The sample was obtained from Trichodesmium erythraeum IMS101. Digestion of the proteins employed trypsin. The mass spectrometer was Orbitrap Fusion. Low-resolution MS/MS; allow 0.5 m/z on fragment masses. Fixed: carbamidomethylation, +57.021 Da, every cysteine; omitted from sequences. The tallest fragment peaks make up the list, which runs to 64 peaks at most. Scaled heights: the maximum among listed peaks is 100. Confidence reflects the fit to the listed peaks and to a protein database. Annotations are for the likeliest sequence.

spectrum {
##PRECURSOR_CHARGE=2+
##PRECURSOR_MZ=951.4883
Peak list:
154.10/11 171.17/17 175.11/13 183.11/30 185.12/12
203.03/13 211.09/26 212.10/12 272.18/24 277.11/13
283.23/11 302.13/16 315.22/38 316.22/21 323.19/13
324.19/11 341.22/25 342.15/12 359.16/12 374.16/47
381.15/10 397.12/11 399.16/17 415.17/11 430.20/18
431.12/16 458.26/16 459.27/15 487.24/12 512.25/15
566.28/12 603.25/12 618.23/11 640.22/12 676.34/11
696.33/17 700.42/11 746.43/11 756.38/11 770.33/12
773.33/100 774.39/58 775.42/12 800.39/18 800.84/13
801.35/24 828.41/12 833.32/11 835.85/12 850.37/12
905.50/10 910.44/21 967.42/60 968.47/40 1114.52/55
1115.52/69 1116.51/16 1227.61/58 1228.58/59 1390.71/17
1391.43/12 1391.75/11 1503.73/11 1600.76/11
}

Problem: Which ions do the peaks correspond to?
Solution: y1 175.11, y2 272.18, y3 458.26, y5 676.34, y6 773.33, y7 910.44, y8 967.42, y9 1114.52, y10 1227.61, y11 1390.71, y12 1503.73, y13 1600.76, y13²⁺ 800.84, y14²⁺ 850.37, b2 203.03, b3 302.13, b4 399.16, b5 512.25, y6-NH3 756.38, b2-H2O 185.12, b4-H2O 381.15, b7-H2O 770.33, y6 13C 774.39, y8 13C 968.47

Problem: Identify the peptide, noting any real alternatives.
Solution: SDVPLYLFGHPAFWPR (confident)

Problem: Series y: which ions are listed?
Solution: y1, y2, y3, y5, y6, y7, y8, y9, y10, y11, y12, y13 and y14.

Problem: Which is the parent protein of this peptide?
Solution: Glycogen synthase (glgA, Q113E3), residues 78 to 93.

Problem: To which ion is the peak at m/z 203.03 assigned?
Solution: The annotation at m/z 203.03 is b2, which stands for the first 2 residues (SD), charge 1+.

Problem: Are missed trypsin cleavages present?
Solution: Zero missed sites.